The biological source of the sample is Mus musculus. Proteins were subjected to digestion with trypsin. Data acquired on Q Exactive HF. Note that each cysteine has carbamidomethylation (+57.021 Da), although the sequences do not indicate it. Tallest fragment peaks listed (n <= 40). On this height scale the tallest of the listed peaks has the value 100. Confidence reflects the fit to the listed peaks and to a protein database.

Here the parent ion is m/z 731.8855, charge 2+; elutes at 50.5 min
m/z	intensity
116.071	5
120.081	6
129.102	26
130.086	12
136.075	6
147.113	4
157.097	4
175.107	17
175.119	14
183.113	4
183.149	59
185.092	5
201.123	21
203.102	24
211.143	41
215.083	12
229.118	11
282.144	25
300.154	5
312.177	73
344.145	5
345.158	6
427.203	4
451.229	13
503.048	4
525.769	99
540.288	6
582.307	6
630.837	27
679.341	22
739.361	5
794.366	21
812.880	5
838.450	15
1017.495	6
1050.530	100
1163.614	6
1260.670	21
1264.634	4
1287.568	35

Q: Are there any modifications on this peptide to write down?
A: No, there is none to report.

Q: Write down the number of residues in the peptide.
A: 13 residues in total.

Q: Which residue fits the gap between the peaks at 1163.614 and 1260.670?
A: Here the gap is 97.056, a match for proline (P) with its residue mass of 97.053.

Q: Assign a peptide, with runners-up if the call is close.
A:
1. TTPLPDGQILDHR [99%]

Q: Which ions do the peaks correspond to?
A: y1 (175.119); y2 (312.177); y3 (427.203); y4 (540.288); y7 (838.450); y9 (1050.530); y9++ (525.769); y10 (1163.614); y10++ (582.307); y11 (1260.670); y11++ (630.837); b2 (203.102); b3 (300.154); b2-H2O (185.092); b3-H2O (282.144); a2 (175.107); internal-PL-CO (183.149); internal-LD-CO (201.123); internal-PL (211.143); internal-LD (229.118)

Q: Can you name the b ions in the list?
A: b2 and b3.